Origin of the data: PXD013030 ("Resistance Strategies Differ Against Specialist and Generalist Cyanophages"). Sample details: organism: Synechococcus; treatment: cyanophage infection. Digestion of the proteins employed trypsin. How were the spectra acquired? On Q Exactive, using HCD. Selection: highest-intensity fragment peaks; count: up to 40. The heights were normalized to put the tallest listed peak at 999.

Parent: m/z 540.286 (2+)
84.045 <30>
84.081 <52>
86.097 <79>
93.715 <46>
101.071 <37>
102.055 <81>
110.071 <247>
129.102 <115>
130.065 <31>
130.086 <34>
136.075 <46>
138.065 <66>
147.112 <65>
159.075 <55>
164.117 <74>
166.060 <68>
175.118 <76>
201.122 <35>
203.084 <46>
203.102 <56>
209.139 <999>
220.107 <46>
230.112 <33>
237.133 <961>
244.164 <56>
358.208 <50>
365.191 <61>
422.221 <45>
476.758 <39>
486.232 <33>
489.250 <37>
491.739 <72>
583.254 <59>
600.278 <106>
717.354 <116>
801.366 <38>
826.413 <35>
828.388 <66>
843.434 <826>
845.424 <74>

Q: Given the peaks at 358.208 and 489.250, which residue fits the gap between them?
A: The observed gap, 131.042, agrees with the residue mass of methionine (M), 131.040.

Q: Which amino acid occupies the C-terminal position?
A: Lysine (K).

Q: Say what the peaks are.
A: 147.112: y(1); 244.164: y(2); 358.208: y(3); 489.250: y(4); 843.434: y(8); 422.221: y(8)++; 237.133: b(2); 129.102: y(1)-H2O; 130.086: y(1)-NH3; 826.413: y(8)-NH3; 209.139: a(2); 159.075: int. GT; 201.122: int. TV; 486.232: int. PGTVM; 600.278: int. PGTVMN; 84.081: imm. K-NH3; 110.071: imm. H

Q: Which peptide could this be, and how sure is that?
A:
  HVPGTVMNPK	99%

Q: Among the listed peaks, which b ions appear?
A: b2.

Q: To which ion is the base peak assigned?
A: The peak at m/z 209.139 is the ion a(2), which here means the first 2 residues (HV), charge 1+, minus CO.

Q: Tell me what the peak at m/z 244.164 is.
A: The annotation at m/z 244.164 is y(2), which stands for the last 2 residues (PK), charge 1+.

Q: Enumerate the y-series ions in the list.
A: y1, y2, y3, y4 and y8.